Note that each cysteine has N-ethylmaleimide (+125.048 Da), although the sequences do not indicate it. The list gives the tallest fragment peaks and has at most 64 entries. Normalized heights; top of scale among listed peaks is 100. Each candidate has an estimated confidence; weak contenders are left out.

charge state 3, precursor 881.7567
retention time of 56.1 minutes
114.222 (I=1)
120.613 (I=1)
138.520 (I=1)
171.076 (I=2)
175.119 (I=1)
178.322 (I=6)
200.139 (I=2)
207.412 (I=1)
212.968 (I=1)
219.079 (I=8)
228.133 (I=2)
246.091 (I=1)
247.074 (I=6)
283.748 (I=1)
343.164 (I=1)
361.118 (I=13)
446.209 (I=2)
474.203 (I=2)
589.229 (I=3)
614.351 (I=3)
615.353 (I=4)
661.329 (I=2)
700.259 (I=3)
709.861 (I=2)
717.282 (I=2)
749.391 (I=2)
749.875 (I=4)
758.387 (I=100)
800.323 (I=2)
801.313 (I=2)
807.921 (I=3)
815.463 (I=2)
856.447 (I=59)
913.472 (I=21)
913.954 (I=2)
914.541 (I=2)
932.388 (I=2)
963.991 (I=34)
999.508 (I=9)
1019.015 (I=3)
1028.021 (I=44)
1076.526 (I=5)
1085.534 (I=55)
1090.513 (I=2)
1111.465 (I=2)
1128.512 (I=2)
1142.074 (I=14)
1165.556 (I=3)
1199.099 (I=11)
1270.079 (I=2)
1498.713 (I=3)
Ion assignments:
  758.39 y14++
  856.45 y16++
  1085.53 y21++
  1028.02 y20++
  963.99 y18++
  913.47 y17++
  1142.07 y22++
  361.12 b3
  1199.10 y23++
  999.51 y19++
  219.08 a2
  247.07 b2
  1076.53 y21-H2O++
  749.88 y14-NH3++
  807.92 y15++
  1165.56 y11
  1019.02 y20-H2O++
  700.26 b7-NH3
  589.23 b5
  709.86 y13++
  474.20 b4
  800.32 b8-H2O
  228.13 internal-NL
  1111.47 b11-NH3
  661.33 y12++
  717.28 b7
  446.21 a4
  200.14 internal-NL-CO
  801.31 b8-NH3
  246.09 internal-MN
  175.12 y1
Likeliest peptide: DMNLDGATNPVPPRPTFGSTGQQSR (confidence 99%)
Modifications: none; Error: -0.9 ppm; Explained intensity: 91%; Bonds covered: 14 of 24; Measured neutral mass: 2642.248 Da

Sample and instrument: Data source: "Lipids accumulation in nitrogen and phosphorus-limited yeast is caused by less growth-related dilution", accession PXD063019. Species in the dataset: Yarrowia lipolytica and Rhodotorula toruloides. Sample conditions: strain: IFO0880; material: cells; method: label-free data-dependent acquisition, Orbitrap Fusion Lumos. Enzymatic digestion was performed using trypsin. Fragmentation mode: HCD.